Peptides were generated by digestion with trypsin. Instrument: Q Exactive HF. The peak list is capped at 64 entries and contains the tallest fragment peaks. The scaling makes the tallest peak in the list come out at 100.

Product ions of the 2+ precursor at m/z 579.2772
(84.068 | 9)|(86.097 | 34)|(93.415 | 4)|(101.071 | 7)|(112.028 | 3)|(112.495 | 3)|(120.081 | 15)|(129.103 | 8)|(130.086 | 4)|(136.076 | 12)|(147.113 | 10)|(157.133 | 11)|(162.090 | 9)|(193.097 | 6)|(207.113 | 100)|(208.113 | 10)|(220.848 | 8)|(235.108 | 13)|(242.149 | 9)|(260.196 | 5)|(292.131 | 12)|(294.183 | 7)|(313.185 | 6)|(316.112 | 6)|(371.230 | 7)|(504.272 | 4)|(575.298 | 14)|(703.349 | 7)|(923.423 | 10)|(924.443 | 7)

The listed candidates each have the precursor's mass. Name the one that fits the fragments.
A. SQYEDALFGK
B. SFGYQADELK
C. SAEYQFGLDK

B, namely SFGYQADELK.

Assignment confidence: very strong
Interpreted peaks: 86.097 [imm L/I]; 101.071 [imm Q]; 120.081 [imm F]; 129.103 [y1-18]; 130.086 [y1-17]; 136.076 [imm Y]; 147.113 [y1]; 207.113 [a2]; 235.108 [b2]; 260.196 [y2]; 292.131 [b3]; 316.112 [int. ADE]; 371.230 [y3-18]; 504.272 [y4]; 575.298 [y5]; 703.349 [y6]